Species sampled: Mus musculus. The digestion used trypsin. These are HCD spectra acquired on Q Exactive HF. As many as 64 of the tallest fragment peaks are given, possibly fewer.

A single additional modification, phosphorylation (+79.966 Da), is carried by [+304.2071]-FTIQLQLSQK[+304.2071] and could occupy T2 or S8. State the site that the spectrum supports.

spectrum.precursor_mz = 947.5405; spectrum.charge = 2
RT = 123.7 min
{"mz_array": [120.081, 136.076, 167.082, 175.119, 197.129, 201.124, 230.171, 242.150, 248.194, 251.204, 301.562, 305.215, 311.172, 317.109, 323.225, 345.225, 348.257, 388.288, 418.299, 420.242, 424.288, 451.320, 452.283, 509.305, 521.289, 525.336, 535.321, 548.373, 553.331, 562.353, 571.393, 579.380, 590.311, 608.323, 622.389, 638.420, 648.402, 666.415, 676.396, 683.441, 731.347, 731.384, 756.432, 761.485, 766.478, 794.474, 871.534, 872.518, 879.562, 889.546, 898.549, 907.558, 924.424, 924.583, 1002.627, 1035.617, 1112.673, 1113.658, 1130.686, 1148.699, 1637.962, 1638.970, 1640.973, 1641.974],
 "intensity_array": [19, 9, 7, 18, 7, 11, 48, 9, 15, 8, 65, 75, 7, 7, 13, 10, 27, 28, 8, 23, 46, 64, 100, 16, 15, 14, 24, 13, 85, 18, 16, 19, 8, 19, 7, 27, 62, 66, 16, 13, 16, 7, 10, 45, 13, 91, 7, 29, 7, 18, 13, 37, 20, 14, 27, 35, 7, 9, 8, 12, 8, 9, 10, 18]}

The modification is placed on S8, which gives [+304.2071]-FTIQLQLS[+79.9663]QK[+304.2071]. It is S8, and not T2, that fits b(2) at 553.331, b(4) at 794.474 and b(6) at 1035.617.

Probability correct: 99%
Identified fragments: immonium F = 120.081, IQ internal = 242.150, whole tag = 305.215, a(1) = 424.288, y(1) = 451.320, b(1) = 452.283, a(2) = 525.336, b(2)-H2O = 535.321, b(2) = 553.331, y(2)-NH3 = 562.353, y(2) = 579.380, y(8)-H3PO4²⁺ = 622.389, a(3) = 638.420, b(3)-H2O = 648.402, b(3) = 666.415, y(4)-H3PO4 = 761.485, a(4) = 766.478, b(4) = 794.474, a(5) = 879.562, b(5)-H2O = 889.546, precursor-H3PO4²⁺ = 898.549, b(5) = 907.558, y(6)-H3PO4 = 1002.627, b(6) = 1035.617, b(7)-H2O = 1130.686, b(7) = 1148.699